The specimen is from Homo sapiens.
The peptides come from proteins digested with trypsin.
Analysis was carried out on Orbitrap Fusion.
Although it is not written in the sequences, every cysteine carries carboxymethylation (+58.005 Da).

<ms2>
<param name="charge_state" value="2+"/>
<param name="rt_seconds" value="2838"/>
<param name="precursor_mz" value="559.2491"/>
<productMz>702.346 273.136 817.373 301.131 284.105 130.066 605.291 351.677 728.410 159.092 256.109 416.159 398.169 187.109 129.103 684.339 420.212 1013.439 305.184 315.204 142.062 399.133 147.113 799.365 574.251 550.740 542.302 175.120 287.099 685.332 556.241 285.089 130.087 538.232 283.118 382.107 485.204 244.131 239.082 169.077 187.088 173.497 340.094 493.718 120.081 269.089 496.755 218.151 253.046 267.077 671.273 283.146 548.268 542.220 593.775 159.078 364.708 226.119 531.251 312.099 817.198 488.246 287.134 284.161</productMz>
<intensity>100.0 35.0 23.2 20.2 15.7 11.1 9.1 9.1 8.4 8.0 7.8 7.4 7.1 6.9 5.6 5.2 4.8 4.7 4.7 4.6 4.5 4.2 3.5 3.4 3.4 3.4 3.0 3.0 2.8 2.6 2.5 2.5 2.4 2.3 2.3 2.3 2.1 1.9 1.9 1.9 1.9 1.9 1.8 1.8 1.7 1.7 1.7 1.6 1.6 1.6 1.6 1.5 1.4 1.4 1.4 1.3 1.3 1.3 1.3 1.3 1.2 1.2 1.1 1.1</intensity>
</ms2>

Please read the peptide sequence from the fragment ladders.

Converting the precursor at m/z 559.2491 (2+) to neutral mass gives 1116.484 Da.

y ions, from the C-terminus, starting at water plus a proton (19.018):
y1 147.113: +128.095 = K
y2 218.151: +71.038 = A
y3 305.184: +87.033 = S
y4 420.212: +115.028 = D
y5 548.268: +128.056 = Q
y6 605.291: +57.023 = G
y7 702.346: +97.055 = P
y8 817.373: +115.027 = D
The last y ion falls 300.12 short of MH+, which corresponds to possibly H + Y, or N + W (order not shown)

b series read N-terminus first; origin at a proton (1.007):
b2 301.131: +300.124 = possibly H + Y, or N + W (order not shown)
b3 416.159: +115.028 = D

Partial sequence: [300.124]DPGQDSAK.

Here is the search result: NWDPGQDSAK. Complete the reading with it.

NW weighs 300.122, for the gap of 300.124.
Peptide mass: 1116.484 Da (calculated).

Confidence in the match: 99%
Annotated peaks: 147.113 (y1), 218.151 (y2), 305.184 (y3), 420.212 (y4), 548.268 (y5), 605.291 (y6), 702.346 (y7), 351.677 (y7^2), 817.373 (y8), 301.131 (b2), 416.159 (b3), 129.103 (y1-18), 130.087 (y1-17), 684.339 (y7-18), 799.365 (y8-18), 493.718 (y9-17^2), 283.118 (b2-18), 284.105 (b2-17), 399.133 (b3-17), 273.136 (a2), 550.740 (precursor-17^2), 159.078 (internal-SA), 398.169 (internal-DPGQ), 485.204 (internal-PGQDS), 556.241 (internal-PGQDSA), 159.092 (immonium W)